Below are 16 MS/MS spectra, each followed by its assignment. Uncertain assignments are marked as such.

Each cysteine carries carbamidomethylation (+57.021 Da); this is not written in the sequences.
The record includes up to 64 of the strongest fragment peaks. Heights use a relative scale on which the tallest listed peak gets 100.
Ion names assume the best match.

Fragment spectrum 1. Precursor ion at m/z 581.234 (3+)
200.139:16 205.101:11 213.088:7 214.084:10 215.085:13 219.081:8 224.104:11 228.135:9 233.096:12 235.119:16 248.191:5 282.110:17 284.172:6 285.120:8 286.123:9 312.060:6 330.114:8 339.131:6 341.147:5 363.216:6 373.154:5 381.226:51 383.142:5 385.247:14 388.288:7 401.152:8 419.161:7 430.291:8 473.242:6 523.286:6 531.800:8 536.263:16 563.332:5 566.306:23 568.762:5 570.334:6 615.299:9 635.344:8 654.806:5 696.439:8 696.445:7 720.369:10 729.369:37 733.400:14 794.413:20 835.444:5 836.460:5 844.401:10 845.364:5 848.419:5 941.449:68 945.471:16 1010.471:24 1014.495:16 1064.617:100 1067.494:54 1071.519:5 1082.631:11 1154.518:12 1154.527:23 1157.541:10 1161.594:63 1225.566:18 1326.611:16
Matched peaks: 284.172 y(2)+ +HK, 381.226 y(3)+ +P, 566.306 y(5)+ +GQ, 729.369 y(6)+ +Y, 844.401 y(7)+ +D, 941.449 y(8)+ +P, 419.161 b(4)+, 363.216 y(3)-H2O+, 1010.471 y(9)-H3PO4+, 1067.494 y(10)-H3PO4+, 1154.518 y(11)-H3PO4+, 1225.566 y(12)-H3PO4+, 1326.611 y(13)-H3PO4+, 401.152 b(4)-H2O+, 312.060 int. SGS(ph)
Proposed peptide: ADMTASGS(ph)PDYGQPHK (probable, 95%)
Mods: phosphorylation on S8
Elemental formula: C69H105N20O29PS
Source protein: Friend leukemia integration 1 transcription factor (FLI1, Q01543)
Position in protein: 32-47
Taxon: Homo sapiens

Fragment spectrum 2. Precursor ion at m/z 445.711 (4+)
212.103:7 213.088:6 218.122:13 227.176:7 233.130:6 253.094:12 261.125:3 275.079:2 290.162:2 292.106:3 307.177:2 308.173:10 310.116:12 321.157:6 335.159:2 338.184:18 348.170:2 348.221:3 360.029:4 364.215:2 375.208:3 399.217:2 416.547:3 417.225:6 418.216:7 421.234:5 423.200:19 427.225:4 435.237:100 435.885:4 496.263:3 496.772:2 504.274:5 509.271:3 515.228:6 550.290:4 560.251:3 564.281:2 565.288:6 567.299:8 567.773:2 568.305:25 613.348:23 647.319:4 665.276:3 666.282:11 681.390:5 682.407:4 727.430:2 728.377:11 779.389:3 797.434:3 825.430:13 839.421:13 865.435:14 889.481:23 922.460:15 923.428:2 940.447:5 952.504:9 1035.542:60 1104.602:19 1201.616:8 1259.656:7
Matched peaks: 338.184 y(2)+ +YR, 435.237 y(3)+ +P, 218.122 y(3)++, 647.319 y(5)+ +PD, 308.173 b(3)+ +LGH, 423.200 b(4)+ +D, 212.103 b(4)++, 839.421 b(7)+ +PYR, 952.504 b(8)+ +L, 321.157 y(2)-NH3+, 417.225 y(3)-H2O+, 1259.656 y(10)-H3PO4+, 290.162 b(3)-H2O+, 1035.542 b(9)-H3PO4+, 213.088 int. DP, 233.130 int. PY-CO, 253.094 int. HD, 261.125 int. PY, 310.116 int. GHD
Proposed peptide: LGHDPYRLT(ph)PDPYR (confident, 99%)
Mods: phosphorylation on T9
Elemental formula: C77H115N22O25P
Source protein: Protein SON (SON, P18583)
Position in protein: 951-964
Taxon: Homo sapiens

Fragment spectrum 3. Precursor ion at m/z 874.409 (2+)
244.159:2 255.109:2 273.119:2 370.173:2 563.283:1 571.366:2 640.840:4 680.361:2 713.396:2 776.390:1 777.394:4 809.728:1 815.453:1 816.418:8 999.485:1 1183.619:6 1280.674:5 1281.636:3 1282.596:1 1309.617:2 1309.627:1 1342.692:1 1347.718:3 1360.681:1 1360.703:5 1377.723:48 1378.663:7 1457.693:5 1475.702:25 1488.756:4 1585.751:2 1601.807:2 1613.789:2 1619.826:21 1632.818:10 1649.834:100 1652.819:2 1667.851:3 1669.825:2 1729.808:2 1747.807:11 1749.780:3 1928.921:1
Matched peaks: 1378.663 y(12)+, 1475.702 y(13)+ +P, 273.119 b(3)+ +GSQ, 370.173 b(4)+ +P, 815.453 y(7)-H3PO4+, 1183.619 y(11)-H3PO4+, 1280.674 y(12)-H3PO4+, 640.840 y(12)-H3PO4++, 1377.723 y(13)-H3PO4+, 1457.693 y(13)-H2O+, 1585.751 y(14)-H2O+, 255.109 b(3)-H2O+, 1747.807 p+, 563.283 int. PPPAAE
Proposed peptide: GSQPPPAAESQS(ph)SLRR (unlikely, 35%); GSQPPPAAESQSS(ph)LRR (unlikely, 30%); GSQPPPAAES(ph)QSSLRR (unlikely, 25%)
Source protein: Band 4.1-like protein 2 (EPB41L2, O43491)
Position in protein: 46-61
Taxon: Homo sapiens

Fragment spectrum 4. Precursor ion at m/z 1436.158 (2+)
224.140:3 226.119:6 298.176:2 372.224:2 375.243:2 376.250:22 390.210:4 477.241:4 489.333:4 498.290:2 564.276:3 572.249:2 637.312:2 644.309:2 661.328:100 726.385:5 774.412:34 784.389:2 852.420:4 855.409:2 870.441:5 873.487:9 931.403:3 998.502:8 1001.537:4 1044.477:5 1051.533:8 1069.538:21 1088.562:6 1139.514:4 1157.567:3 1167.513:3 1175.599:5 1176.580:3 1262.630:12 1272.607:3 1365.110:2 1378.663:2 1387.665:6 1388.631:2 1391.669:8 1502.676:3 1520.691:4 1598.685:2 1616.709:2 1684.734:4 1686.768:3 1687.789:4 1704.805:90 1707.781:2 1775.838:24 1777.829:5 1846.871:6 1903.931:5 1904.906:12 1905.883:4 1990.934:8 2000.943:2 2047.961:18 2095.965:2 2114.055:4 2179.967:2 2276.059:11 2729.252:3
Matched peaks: 390.210 y(3)+ +SQR, 477.241 y(4)+ +S, 564.276 y(5)+ +S, 661.328 y(6)+ +P, 774.412 y(7)+ +L, 873.487 y(8)+ +V, 1001.537 y(9)+ +Q, 1088.562 y(10)+ +S, 1175.599 y(11)+ +S, 1262.630 y(12)+ +S, 1391.669 y(13)+ +E, 1704.805 y(16)+ +PSE, 1775.838 y(17)+ +A, 1846.871 y(18)+ +A, 1903.931 y(19)+ +G, 1990.934 y(20)+ +S, 2047.961 y(21)+ +G, 2276.059 y(23)+ +PM, 1167.513 b(12)+, 644.309 y(6)-NH3+, 1686.768 y(16)-H2O+, 1687.789 y(16)-NH3+, 298.176 b(3)-H3PO4+, 498.290 b(5)-H3PO4+, 726.385 b(7)-H3PO4+, 870.441 b(9)-H3PO4+, 998.502 b(11)-H3PO4+, 1069.538 b(12)-H3PO4+, 1139.514 a(12)+
Proposed peptide: ITT(ph)LSPMGSGAAPSEESSSQVLPSSSQR (possible, 50%); ITTLS(ph)PMGSGAAPSEESSSQVLPSSSQR (unlikely, 30%); IT(ph)TLSPMGSGAAPSEESSSQVLPSSSQR (unlikely, 15%)
Source protein: KAT8 regulatory NSL complex subunit 3 (KANSL3, Q9P2N6)
Position in protein: 872-899
Taxon: Homo sapiens

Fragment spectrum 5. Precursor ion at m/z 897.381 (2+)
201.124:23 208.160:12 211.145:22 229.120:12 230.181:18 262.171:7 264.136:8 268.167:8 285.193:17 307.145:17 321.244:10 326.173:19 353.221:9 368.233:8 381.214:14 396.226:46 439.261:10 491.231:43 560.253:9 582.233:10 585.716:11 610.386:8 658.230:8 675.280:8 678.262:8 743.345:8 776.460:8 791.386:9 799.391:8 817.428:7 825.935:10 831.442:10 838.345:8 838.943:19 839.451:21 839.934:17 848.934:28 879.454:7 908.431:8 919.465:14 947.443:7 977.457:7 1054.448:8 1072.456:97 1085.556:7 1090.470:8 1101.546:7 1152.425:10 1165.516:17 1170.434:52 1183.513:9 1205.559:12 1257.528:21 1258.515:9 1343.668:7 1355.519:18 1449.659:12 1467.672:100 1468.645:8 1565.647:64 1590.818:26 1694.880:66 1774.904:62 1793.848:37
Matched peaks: 307.145 y(2)+ +CK, 491.231 y(4)+ +PS, 658.230 y(5)+ +S(ph), 1170.434 y(9)+, 585.716 y(9)++, 1355.519 y(11)+ +GQ, 678.262 y(11)++, 1565.647 y(13)+ +PL, 229.120 b(2)+ +DL, 326.173 b(3)+ +P, 439.261 b(4)+ +L, 560.253 y(5)-H3PO4+, 675.280 y(6)-H3PO4+, 838.345 y(7)-H3PO4+, 1072.456 y(9)-H3PO4+, 1152.425 y(9)-H2O+, 1257.528 y(11)-H3PO4+, 1467.672 y(13)-H3PO4+, 1205.559 b(11)-H3PO4+, 201.124 a(2)+, 211.145 int. LP, 268.167 int. PLG, 396.226 int. PLGQ
Proposed peptide: DLPLGQPHYDS(ph)PSCK (confident, 99%)
Mods: phosphorylation on S11
Elemental formula: C74H113N20O28PS
Source protein: Transcription factor Gibbin (AHDC1, Q5TGY3)
Position in protein: 1448-1462
Taxon: Homo sapiens

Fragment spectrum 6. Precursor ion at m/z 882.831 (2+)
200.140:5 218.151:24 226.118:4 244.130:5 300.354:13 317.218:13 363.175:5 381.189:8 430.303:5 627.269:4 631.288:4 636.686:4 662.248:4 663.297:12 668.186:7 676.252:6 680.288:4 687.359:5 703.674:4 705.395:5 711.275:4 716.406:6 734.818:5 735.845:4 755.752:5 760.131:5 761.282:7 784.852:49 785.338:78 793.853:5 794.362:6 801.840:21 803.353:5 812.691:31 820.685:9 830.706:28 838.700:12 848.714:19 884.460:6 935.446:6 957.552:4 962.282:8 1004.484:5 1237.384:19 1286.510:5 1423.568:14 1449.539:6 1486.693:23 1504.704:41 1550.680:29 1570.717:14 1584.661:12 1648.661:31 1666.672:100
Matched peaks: 218.151 y(2)+ +AK, 317.218 y(3)+ +V, 430.303 y(4)+ +L, 705.395 y(6)+ +QM(ox), 935.446 y(8)+ +DD, 761.282 y(12)++, 244.130 b(2)+ +KD, 381.189 b(3)+ +H, 668.186 b(10)++, 200.140 y(2)-H2O+, 1004.484 y(9)-H3PO4+, 1286.510 y(11)-H3PO4+, 1423.568 y(12)-H3PO4+, 226.118 b(2)-H2O+, 363.175 b(3)-H2O+, 962.282 b(8)-H3PO4+, 1237.384 b(10)-H3PO4+, 1449.539 b(12)-H3PO4+
Proposed peptide: KDHS(ph)DS(ph)DDQM(ox)LVAK (confident, 99%)
Mods: phosphorylation on S4, phosphorylation on S6 and oxidation on M10
Elemental formula: C64H107N19O33P2S
Source protein: G patch domain-containing protein 2 (GPATCH2, Q9NW75)
Position in protein: 112-125
Taxon: Homo sapiens

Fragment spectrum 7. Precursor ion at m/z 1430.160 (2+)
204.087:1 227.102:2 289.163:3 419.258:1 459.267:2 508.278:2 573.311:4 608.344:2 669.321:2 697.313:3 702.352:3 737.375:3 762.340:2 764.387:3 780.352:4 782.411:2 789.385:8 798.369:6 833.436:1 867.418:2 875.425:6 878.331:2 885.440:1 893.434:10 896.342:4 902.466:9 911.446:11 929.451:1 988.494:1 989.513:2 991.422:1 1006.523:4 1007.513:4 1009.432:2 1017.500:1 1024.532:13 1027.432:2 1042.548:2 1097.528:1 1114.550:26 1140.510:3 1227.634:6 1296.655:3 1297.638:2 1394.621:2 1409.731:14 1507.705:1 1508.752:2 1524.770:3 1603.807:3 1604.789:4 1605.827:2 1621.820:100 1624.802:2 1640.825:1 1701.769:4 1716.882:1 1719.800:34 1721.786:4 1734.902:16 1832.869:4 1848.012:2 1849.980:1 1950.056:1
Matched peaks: 289.163 y(3)+ +GGR, 459.267 y(5)+ +GL, 573.311 y(6)+ +N, 702.352 y(7)+ +E, 789.385 y(8)+ +S, 902.466 y(9)+ +L, 1017.500 y(10)+ +D, 1114.550 y(11)+ +P, 1227.634 y(12)+ +L, 1394.621 y(13)+ +S(ph), 1507.705 y(14)+ +L, 1719.800 y(16)+ +PD, 1832.869 y(17)+ +L, 1027.432 b(9)+, 1140.510 b(10)+ +L, 885.440 y(9)-NH3+, 1097.528 y(11)-NH3+, 1296.655 y(13)-H3PO4+, 1409.731 y(14)-H3PO4+, 1524.770 y(15)-H3PO4+, 1621.820 y(16)-H3PO4+, 1701.769 y(16)-H2O+, 1734.902 y(17)-H3PO4+, 1848.012 y(18)-H3PO4+, 896.342 b(8)-H2O+, 929.451 b(9)-H3PO4+, 1009.432 b(9)-H2O+, 1042.548 b(10)-H3PO4+
Proposed peptide: EIS(ph)STSQTLLPDLS(ph)LPDLSENGLGGR (possible, 40%); EISS(ph)TSQTLLPDLS(ph)LPDLSENGLGGR (unlikely, 30%); EISSTS(ph)QTLLPDLS(ph)LPDLSENGLGGR (unlikely, 15%); EISST(ph)SQTLLPDLS(ph)LPDLSENGLGGR (unlikely, 15%)
Source protein: Prostaglandin E2 receptor EP4 subtype (PTGER4, P35408)
Position in protein: 387-412
Taxon: Homo sapiens

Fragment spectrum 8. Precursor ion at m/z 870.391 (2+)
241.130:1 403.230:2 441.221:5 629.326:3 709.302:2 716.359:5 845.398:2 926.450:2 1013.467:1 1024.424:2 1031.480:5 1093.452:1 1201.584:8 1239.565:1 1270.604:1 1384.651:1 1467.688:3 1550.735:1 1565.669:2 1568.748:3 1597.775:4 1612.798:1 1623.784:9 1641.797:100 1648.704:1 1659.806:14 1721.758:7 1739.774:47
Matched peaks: 403.230 y(3)+ +LDR, 629.326 y(5)+ +PE, 716.359 y(6)+ +S, 845.398 y(7)+ +E, 1031.480 y(8)+ +W, 1201.584 y(10)+ +GI, 709.302 b(6)+, 1024.424 b(8)+ +WE, 1565.669 b(13)+, 1270.604 y(11)-H3PO4+, 1384.651 y(12)-H3PO4+, 241.130 b(2)-NH3+, 441.221 b(4)-H3PO4+, 926.450 b(8)-H3PO4+, 1093.452 b(9)-H2O+, 1239.565 b(11)-H3PO4+, 1467.688 b(13)-H3PO4+, 1739.774 p+
Proposed peptide: TRNS(ph)GIWESPELDR (confident, 98%)
Mods: phosphorylation on S4
Elemental formula: C70H111N22O28P
Source protein: Rho guanine nucleotide exchange factor 11 (ARHGEF11, O15085)
Position in protein: 1292-1305
Taxon: Homo sapiens

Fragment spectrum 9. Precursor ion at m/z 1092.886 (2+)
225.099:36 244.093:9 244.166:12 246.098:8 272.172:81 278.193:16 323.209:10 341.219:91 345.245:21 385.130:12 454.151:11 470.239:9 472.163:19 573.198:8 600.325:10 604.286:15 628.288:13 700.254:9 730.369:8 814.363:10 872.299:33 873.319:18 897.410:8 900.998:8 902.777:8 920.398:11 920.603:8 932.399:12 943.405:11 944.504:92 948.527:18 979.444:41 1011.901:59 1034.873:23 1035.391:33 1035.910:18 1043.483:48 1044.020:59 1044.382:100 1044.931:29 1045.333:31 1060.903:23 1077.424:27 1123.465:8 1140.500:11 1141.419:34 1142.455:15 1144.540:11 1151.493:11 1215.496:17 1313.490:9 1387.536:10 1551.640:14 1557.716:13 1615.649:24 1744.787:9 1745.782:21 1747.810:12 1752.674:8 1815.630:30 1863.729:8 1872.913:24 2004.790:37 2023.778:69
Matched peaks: 272.172 y(2)+ +PR, 1044.382 y(8)+, 1313.490 y(11)+ +GDP, 225.099 b(2)+ +HS, 385.130 b(3)+ +C, 472.163 b(4)+ +S, 700.254 b(6)+ +PM, 872.299 b(8)+ +GD, 1141.419 b(11)+ +GDP, 470.239 y(4)-H3PO4+, 1077.424 y(9)-CH4SO+, 1215.496 y(11)-H3PO4+, 1387.536 y(13)-H3PO4+, 1615.649 y(15)-H3PO4+, 454.151 b(4)-H2O+, 1815.630 b(17)-H3PO4+, 573.198 int. PMGDGD
Proposed peptide: HSCSPMGDGDPEAM(ox)EES(ph)PR (probable, 90%)
Mods: oxidation on M14 and phosphorylation on S17
Elemental formula: C81H126N25O38PS3
Source protein: Ubiquitin carboxyl-terminal hydrolase 36 (USP36, Q9P275)
Position in protein: 936-954
Taxon: Homo sapiens

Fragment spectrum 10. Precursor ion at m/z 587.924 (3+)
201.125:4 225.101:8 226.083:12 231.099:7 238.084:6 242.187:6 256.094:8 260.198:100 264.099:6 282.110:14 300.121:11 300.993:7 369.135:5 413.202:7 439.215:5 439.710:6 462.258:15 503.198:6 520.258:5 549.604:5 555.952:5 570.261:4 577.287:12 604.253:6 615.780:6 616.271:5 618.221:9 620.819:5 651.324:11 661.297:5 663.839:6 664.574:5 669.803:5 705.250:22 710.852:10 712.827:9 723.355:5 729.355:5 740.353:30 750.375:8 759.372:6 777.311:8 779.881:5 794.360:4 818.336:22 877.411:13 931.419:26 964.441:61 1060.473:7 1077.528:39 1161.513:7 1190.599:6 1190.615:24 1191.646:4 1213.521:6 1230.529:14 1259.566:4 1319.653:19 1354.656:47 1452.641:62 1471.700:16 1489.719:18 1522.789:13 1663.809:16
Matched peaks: 260.198 y(2)+ +IK, 462.258 y(4)+ +SD, 577.287 y(5)+ +D, 740.353 y(6)+ +Y, 877.411 y(7)+ +H, 964.441 y(8)+ +S, 1077.528 y(9)+ +L, 1190.599 y(10)+ +L, 1319.653 y(11)+ +E, 710.852 y(12)++ +T, 794.360 y(13)++ +S(ph), 242.187 y(2)-H2O+, 651.324 y(11)-H2O++, 1489.719 y(13)-H3PO4+
Proposed peptide: SSS(ph)TELLSHYDSDIK (possible, 60%); SS(ph)STELLSHYDSDIK (unlikely, 20%); S(ph)SSTELLSHYDSDIK (unlikely, 20%)
Source protein: Rho GTPase-activating protein 15 (ARHGAP15, Q53QZ3)
Position in protein: 210-224
Taxon: Homo sapiens

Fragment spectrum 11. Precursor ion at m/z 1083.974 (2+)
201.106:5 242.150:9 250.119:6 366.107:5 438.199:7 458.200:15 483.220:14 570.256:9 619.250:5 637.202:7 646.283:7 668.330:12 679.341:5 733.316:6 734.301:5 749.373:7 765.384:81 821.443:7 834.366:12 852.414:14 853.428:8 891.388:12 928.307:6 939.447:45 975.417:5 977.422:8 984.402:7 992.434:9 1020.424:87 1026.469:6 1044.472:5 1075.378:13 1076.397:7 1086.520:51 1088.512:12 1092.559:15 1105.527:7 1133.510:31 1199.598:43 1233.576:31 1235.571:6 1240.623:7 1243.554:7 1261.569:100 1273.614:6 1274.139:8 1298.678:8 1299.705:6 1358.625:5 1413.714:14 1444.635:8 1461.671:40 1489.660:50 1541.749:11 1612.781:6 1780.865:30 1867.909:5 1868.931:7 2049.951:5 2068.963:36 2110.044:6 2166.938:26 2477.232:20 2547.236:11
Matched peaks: 821.443 y(7)+, 1092.559 y(10)+ +PSS, 637.202 b(5)+, 928.307 b(7)+ +YQ, 1075.378 b(8)+ +F, 977.422 b(8)-H3PO4+, 2166.938 p+
Proposed peptide: (pyro)-QRSS(ph)DYQFPSSPFTDTLK (possible, 40%); (pyro)-QRS(ph)SDYQFPSSPFTDTLK (unlikely, 15%)

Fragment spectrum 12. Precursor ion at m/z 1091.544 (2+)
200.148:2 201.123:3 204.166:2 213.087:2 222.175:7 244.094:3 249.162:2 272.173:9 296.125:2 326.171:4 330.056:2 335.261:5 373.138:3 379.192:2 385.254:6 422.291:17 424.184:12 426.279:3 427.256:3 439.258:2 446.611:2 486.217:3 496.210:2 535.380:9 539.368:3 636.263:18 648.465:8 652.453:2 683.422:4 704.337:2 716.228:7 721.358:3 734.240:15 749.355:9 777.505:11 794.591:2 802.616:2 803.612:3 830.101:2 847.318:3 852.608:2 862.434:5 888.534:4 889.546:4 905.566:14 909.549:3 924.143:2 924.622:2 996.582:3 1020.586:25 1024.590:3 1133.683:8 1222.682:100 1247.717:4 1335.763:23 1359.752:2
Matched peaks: 272.173 y(2)+ +PR, 385.254 y(3)+ +L, 683.422 y(6)+ +AQV, 996.582 y(9)+ +ALE, 1222.682 y(11)+ +PE, 1335.763 y(12)+ +L, 213.087 b(2)+ +(pyro)-QT, 734.240 b(6)+, 847.318 b(7)+ +L, 424.184 b(4)-H3PO4+, 636.263 b(6)-H3PO4+, 716.228 b(6)-H2O+, 749.355 b(7)-H3PO4+, 862.434 b(8)-H3PO4+, 326.171 int. PDL, 439.258 int. PDLL
Proposed peptide: (pyro)-QTQT(ph)PDLLPEALEAQVLPR (confident, 98%)
Mods: cyclisation to pyroglutamate on the N-terminus and phosphorylation on T4
Elemental formula: C93H153N24O34P
Source protein: Cip1-interacting zinc finger protein (CIZ1, Q9ULV3)
Position in protein: 292-310
Taxon: Homo sapiens

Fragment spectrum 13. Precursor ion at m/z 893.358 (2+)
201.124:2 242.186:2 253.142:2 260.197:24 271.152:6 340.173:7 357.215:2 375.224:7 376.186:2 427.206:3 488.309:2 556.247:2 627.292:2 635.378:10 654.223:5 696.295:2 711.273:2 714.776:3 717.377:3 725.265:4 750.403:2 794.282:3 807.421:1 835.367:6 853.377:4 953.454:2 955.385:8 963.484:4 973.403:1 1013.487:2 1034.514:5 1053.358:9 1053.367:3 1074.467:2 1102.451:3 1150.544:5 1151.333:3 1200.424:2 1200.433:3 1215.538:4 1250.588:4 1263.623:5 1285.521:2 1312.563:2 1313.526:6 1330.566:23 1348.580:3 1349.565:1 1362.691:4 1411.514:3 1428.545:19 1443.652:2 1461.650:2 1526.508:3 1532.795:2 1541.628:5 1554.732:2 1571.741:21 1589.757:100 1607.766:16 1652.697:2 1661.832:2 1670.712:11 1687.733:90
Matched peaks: 260.197 y(2)+ +LK, 375.224 y(3)+ +D, 488.309 y(4)+ +L, 635.378 y(5)+ +F, 750.403 y(6)+ +D, 807.421 y(7)+ +G, 1348.580 y(12)+, 271.152 b(2)+ +RN, 654.223 b(5)+ +S(ph)SE, 725.265 b(6)+ +A, 1151.333 b(10)+, 1411.514 b(12)+ +FL, 1526.508 b(13)+ +D, 242.186 y(2)-H2O+, 357.215 y(3)-H2O+, 963.484 y(9)-H3PO4+, 1034.514 y(10)-H3PO4+, 1250.588 y(12)-H3PO4+, 1330.566 y(12)-H2O+, 253.142 b(2)-H2O+, 340.173 b(3)-H3PO4+, 427.206 b(4)-H3PO4+, 556.247 b(5)-H3PO4+, 627.292 b(6)-H3PO4+, 794.282 b(7)-H3PO4+, 1053.367 b(10)-H3PO4+, 1200.433 b(11)-H3PO4+, 1313.526 b(12)-H3PO4+, 1428.545 b(13)-H3PO4+, 714.776 b(13)-H3PO4++, 1541.628 b(14)-H3PO4+, 376.186 int. DFL
Proposed peptide: RNS(ph)SEAS(ph)SGDFLDLK (likely, 80%); RNS(ph)SEASS(ph)GDFLDLK (unlikely, 20%)
Source protein: Jupiter microtubule associated homolog 1 (JPT1, Q9UK76)
Position in protein: 85-99
Taxon: Homo sapiens

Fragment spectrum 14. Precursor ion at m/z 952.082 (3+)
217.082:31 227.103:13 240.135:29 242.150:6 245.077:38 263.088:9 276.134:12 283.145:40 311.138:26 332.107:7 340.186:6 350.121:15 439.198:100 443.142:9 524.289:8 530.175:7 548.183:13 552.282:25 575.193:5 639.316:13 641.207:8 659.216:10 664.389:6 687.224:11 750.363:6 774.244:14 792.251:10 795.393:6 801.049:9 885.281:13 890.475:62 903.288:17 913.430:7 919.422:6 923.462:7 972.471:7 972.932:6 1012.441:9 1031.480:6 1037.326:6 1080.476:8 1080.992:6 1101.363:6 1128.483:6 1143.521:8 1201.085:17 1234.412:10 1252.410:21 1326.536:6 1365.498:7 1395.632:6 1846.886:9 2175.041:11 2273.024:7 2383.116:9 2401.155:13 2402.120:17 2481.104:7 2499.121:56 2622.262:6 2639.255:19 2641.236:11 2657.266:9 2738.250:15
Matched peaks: 664.389 y(6)+, 890.475 y(8)+ +PE, 972.932 y(18)-NH3++, 1080.476 y(20)-H3PO4++, 2273.024 y(21)-H3PO4+, 2499.121 y(23)-H3PO4+, 240.135 b(2)-H2O+, 795.393 b(7)-H3PO4+, 919.422 p-H3PO4+++, 340.186 int. PEL
Proposed peptide: EKPELS(ph)EPS(ph)HLNGPSSDPEAAFLSR (unlikely, 30%); EKPELSEPSHLNGPS(ph)S(ph)DPEAAFLSR (unlikely, 15%); EKPELSEPS(ph)HLNGPSS(ph)DPEAAFLSR (unlikely, 10%); EKPELSEPS(ph)HLNGPS(ph)SDPEAAFLSR (unlikely, 10%)

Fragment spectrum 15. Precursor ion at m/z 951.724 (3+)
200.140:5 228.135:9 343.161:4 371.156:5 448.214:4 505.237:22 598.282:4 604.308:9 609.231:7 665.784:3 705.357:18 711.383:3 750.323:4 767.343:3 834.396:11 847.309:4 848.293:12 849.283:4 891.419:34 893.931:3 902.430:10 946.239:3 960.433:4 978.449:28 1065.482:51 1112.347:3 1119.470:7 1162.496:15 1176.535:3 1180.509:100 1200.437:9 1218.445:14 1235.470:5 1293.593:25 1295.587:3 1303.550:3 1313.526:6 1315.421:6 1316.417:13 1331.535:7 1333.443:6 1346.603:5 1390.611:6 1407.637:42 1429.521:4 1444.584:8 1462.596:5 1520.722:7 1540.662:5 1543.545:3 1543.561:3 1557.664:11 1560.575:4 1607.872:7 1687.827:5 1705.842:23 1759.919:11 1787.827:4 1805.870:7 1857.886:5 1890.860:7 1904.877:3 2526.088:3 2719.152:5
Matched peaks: 448.214 y(4)+, 505.237 y(5)+ +G, 604.308 y(6)+ +V, 705.357 y(7)+ +T, 834.396 y(8)+ +E, 891.419 y(9)+ +G, 978.449 y(10)+ +S, 1065.482 y(11)+ +S, 1180.509 y(12)+ +D, 1293.593 y(13)+ +I, 1407.637 y(14)+ +N, 1520.722 y(15)+ +I, 1890.860 y(19)+, 1333.443 b(11)+, 1560.575 b(13)+ +IN, 960.433 y(10)-H2O+, 1162.496 y(12)-H2O+, 1390.611 y(14)-NH3+, 2526.088 y(24)-H3PO4+, 1235.470 b(11)-H3PO4+, 1316.417 b(11)-NH3+, 1462.596 b(13)-H3PO4+, 1543.545 b(13)-NH3+, 200.140 int. IN-CO, 228.135 int. IN, 343.161 int. NID, 371.156 int. EPSG, 598.282 int. PSGEIN
Proposed peptide: QTS(ph)NRS(ph)EPSGEINIDSSGETVGSGER (unlikely, 30%); QT(ph)SNRS(ph)EPSGEINIDSSGETVGSGER (unlikely, 30%); QT(ph)S(ph)NRSEPSGEINIDSSGETVGSGER (unlikely, 15%); QTSNRS(ph)EPS(ph)GEINIDSSGETVGSGER (unlikely, 10%)
Source protein: Condensin-2 complex subunit D3 (NCAPD3, P42695)
Position in protein: 515-540
Taxon: Homo sapiens

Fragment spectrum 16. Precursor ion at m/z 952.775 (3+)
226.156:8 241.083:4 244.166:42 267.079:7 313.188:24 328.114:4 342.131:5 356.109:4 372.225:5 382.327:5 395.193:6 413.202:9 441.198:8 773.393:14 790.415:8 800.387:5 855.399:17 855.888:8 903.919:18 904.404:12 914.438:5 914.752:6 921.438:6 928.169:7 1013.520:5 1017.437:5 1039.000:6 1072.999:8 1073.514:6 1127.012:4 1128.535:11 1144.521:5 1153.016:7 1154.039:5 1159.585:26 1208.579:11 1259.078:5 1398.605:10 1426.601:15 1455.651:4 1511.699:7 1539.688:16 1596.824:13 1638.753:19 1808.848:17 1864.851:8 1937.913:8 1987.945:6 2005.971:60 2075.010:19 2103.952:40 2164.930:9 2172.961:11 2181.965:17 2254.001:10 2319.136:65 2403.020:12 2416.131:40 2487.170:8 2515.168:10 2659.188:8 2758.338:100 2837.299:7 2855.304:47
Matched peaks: 244.166 y(2)+ +PK, 1159.585 y(10)+, 1596.824 y(14)+, 2103.952 y(18)+, 2416.131 y(21)+ +PSK, 1208.579 y(21)++, 241.083 b(2)+ +(pyro)-QE, 328.114 b(3)+ +S, 441.198 b(4)+ +I, 1017.437 b(9)+, 2403.020 b(21)+, 226.156 y(2)-H2O+, 855.399 y(7)-NH3+, 2005.971 y(18)-H3PO4+, 1398.605 b(12)-H2O+, 800.387 b(15)-H3PO4++, 1072.999 b(20)-H3PO4++, 1153.016 b(21)-H3PO4++, 2515.168 b(23)-H3PO4+, 413.202 a(4)+, 313.188 int. PSK
Proposed peptide: (pyro)-QESIPSKPS(ph)QDRPPSSSLEECPIPK (likely, 65%); (pyro)-QESIPSKPSQDRPPSS(ph)SLEECPIPK (unlikely, 5%); (pyro)-QESIPSKPSQDRPPS(ph)SSLEECPIPK (unlikely, 5%); (pyro)-QESIPS(ph)KPSQDRPPSSSLEECPIPK (unlikely, 5%)
Source protein: Guanine nucleotide exchange protein SMCR8 (SMCR8, Q8TEV9)
Position in protein: 386-410
Taxon: Homo sapiens

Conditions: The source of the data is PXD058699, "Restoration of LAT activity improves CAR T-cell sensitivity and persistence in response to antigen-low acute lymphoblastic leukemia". Derived from Homo sapiens. Digested with trypsin. MS instrument: Q Exactive HF-X. Charge deconvolution was applied to those fragments whose charge was readable.